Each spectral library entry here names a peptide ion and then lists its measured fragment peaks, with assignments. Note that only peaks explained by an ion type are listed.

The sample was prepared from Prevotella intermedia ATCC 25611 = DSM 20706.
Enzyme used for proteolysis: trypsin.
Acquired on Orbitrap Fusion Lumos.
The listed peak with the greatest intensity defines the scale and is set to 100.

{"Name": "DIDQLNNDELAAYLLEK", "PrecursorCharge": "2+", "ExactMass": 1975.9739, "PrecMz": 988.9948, "peak_list": [[129.102,14.32,"y1-H2O"],[136.076,14.94,"Imm-Y"],[147.113,22.67,"y1"],[201.123,100.00,"a2"],[228.134,9.80,"internal-LN"],[229.118,71.73,"b2"],[244.093,68.26,"internal-DQ"],[258.145,23.74,"y2-H2O"],[276.155,22.00,"y2"],[306.145,12.18,"internal-AAY"],[344.122,10.32,"internal-NND"],[344.145,36.04,"b3"],[357.180,11.10,"internal-IDQ"],[359.120,12.27,"internal-NDE"],[389.240,34.01,"y3"],[419.228,10.46,"internal-LAAY"],[472.205,45.68,"b4"],[502.323,52.78,"y4"],[585.289,22.29,"b5"],[665.388,40.94,"y5"],[736.424,50.68,"y6"],[807.461,54.93,"y7"],[920.544,27.91,"y8"],[1049.585,14.10,"y9"],[1164.615,20.54,"y10"],[1278.655,25.07,"y11"],[1375.675,19.82,"y12-NH3"],[1392.702,62.16,"y12"],[1505.789,14.20,"y13"]]}
Chance of being right: 99%

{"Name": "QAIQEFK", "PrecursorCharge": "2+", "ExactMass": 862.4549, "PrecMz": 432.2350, "peak_list": [[84.044,15.69,"Imm-E-H2O"],[84.080,33.59,"Imm-K-NH3"],[86.096,100.00,"Imm-L/I"],[101.071,27.81,"a1"],[102.055,8.01,"Imm-E"],[120.080,45.29,"Imm-F"],[129.102,67.33,"y1-H2O"],[130.086,64.21,"y1-NH3"],[147.113,86.43,"y1"],[172.108,14.77,"a2"],[182.092,30.27,"b2-H2O"],[183.076,10.40,"b2-NH3"],[240.098,6.82,"internal-QE-H2O"],[242.150,13.12,"internal-IQ"],[258.109,11.43,"internal-QE"],[276.171,7.17,"y2-H2O"],[294.181,53.22,"y2"],[295.180,13.09,"b3-H2O"],[296.160,8.25,"b3-NH3"],[313.187,8.42,"b3"],[371.193,8.40,"internal-IQE"],[405.214,27.20,"y3-H2O"],[533.273,16.60,"y4-H2O"],[534.258,41.33,"y4-NH3"],[551.283,17.88,"y4"],[552.280,40.23,"b5-H2O"],[664.367,16.92,"y5"]]}
Chance of being right: 99%

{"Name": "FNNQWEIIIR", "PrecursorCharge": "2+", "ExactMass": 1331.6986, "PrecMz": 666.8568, "peak_list": [[120.080,93.48,"Imm-F"],[175.119,51.13,"y1"],[262.119,19.03,"b2"],[288.203,24.38,"y2"],[401.287,33.64,"y3"],[514.371,36.20,"y4"],[643.414,70.72,"y5"],[829.492,100.00,"y6"],[940.525,13.38,"y7-NH3"],[957.550,22.97,"y7"],[1071.593,31.72,"y8"]]}
Chance of being right: 99%